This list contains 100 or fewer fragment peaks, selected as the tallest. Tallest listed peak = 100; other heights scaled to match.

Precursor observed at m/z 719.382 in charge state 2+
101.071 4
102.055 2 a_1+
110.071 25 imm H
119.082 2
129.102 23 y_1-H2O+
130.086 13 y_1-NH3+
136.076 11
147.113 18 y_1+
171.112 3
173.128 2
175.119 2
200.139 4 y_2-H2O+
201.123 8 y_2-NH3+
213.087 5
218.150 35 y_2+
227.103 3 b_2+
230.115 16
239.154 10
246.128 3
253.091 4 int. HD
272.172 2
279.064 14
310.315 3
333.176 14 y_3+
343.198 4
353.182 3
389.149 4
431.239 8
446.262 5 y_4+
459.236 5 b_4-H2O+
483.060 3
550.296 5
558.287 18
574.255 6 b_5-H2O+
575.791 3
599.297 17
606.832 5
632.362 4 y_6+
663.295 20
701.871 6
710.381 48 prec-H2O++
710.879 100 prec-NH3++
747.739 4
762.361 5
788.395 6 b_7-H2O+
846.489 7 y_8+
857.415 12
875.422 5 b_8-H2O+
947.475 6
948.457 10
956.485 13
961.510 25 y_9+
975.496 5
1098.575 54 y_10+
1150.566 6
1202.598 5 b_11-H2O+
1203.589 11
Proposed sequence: EPIHDTLSVLDAK [confident, 99%]
Modified residues: none
Elemental formula: C63H104N16O22
Calculated monoisotopic mass: 1436.7511 Da
Share of listed intensity explained: 63%
Protein match: Dynein heavy chain at 16F (Dhc16F, Q9VWZ3)
Residues: 3798-3810
Order not fixed by the main ion series: E1-P2, T6-L7, S8-V9

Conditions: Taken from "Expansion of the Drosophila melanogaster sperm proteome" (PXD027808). This sample is of Drosophila melanogaster origin. Recorded for this sample: strain: w1118; material: sperm from seminal vesicles; time: 7 days old; medium: cornmeal medium. The peptides result from digestion with trypsin. Measured on Q Exactive.